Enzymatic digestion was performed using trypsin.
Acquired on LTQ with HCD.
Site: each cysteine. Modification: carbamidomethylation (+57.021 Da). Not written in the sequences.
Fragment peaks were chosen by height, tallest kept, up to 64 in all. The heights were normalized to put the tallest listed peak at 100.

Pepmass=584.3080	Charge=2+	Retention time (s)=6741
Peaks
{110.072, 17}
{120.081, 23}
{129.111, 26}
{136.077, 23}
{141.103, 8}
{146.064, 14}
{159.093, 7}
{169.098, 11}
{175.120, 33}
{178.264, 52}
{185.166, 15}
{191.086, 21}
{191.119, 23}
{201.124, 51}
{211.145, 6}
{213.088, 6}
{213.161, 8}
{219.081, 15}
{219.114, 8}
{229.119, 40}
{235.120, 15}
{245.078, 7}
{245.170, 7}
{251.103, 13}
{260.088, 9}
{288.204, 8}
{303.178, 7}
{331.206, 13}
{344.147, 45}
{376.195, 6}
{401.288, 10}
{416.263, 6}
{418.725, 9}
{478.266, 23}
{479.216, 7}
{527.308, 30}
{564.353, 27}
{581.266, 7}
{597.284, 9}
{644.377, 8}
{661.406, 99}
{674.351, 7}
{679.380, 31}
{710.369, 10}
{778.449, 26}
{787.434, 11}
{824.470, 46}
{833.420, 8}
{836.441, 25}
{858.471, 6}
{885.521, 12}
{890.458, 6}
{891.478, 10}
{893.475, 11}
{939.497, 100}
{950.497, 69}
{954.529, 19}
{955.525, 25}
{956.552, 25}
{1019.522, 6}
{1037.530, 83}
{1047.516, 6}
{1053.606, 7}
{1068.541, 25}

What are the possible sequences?
VEDYPYLLR (99%)

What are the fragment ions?
ion	m/z
y1	175.120
y2	288.204
y3	401.288
y4	564.353
y5	661.406
y5++	331.206
y6	824.470
y7	939.497
y8	1068.541
b2	229.119
b3	344.147
y5-NH3	644.377
a2	201.124
Y immonium	136.077

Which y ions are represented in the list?
y1, y2, y3, y4, y5, y6, y7 and y8.

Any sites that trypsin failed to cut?
Zero.

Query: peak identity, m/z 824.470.
The m/z 824.470 peak is y6, meaning the last 6 residues (YPYLLR), charge 1+.